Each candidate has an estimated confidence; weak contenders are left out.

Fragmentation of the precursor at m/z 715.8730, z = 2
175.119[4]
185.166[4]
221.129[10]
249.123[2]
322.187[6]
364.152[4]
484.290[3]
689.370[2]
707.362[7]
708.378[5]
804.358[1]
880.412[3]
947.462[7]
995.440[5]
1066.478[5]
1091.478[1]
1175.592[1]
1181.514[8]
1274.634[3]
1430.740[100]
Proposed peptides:
1. RVLDEEGWASLR (prob. 90%)
Chemical formula: C62H99N19O20
Precursor error: +0.0 ppm
Share of listed intensity explained: 70%
Backbone bonds with an ion: 5 of 11
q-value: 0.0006
Specificity: one end was not made by the enzyme
Peak assignments:
1430.740,precursor
947.462,y8
707.362,precursor-NH3++
175.119,y1
484.290,b4
1274.634,y11
689.370,y6
1175.592,y10

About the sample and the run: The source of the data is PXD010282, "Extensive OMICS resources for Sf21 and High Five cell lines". Organisms in this study: Spodoptera frugiperda and Trichoplusia ni. Recorded for this sample: strain: High Five; material: cells; extract: tryptic peptides, high pH reversed-phase prefractionated; method: MaxQuant Andromeda peak list, HCD FTMS. Digestion protease: trypsin. Where isotope peaks gave a fragment's charge, it was converted to its singly charged m/z.